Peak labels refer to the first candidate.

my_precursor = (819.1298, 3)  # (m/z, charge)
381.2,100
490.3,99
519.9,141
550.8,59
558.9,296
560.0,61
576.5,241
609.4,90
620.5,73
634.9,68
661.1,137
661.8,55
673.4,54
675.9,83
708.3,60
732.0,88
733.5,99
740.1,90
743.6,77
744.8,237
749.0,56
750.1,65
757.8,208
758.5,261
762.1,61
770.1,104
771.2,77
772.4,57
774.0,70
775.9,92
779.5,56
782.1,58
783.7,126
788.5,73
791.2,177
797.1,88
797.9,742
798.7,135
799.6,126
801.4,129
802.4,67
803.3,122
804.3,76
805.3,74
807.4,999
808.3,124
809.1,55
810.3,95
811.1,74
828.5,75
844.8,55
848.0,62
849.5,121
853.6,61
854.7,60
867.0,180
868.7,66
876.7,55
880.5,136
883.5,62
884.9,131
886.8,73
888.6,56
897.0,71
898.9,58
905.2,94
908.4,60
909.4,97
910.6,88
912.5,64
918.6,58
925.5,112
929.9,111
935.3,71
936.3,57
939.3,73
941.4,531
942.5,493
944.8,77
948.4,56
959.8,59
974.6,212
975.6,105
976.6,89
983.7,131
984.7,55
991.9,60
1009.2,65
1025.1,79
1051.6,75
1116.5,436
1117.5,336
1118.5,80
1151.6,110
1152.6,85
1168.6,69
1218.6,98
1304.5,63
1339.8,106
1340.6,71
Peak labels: y2 +NK(tmt) = 490.3; y5 +TTV = 791.2; y7 +PC(nem) = 1116.5; y7^2 = 558.9; y8^2 +T = 609.4; y9 +S = 1304.5; y11^2 +PI = 757.8; b7 = 828.5; b8 +L = 941.4; b9^2 +P = 519.9; b10 +I = 1151.6; b10^2 = 576.5; b12 +ST = 1339.8; b17^2 = 983.7; b7-18 = 810.3; b17-18^2 = 974.6; y7 iso1 = 1117.5; b10 iso1 = 1152.6; b12 iso1 = 1340.6
Proposed peptide: (tmt)-QATLGAGLPISTPC(nem)TTVNK(tmt)
Assignment confidence: 90%
Alternatives: nothing close
Chemical formula: C102[13C]8H185N25[15N]2O33S
Calculated monoisotopic mass: 2454.3558 Da
Precursor error: +4.8 ppm
Matched intensity: 28%
Bonds covered: 8 of 18
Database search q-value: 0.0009
Protein match: Acetyl-CoA acetyltransferase, mitochondrial (Acat1, Q8QZT1)
Order not shown by the fragments: Q1-G7, P13-C14, T15-V17, N18-K19

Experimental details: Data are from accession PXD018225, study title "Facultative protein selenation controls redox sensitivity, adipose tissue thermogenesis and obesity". Species: Mus musculus. enzyme=trypsin. Fragment spectra were generated by CID and measured on LTQ Orbitrap Velos. Expect fragment mass errors of up to 0.5 m/z.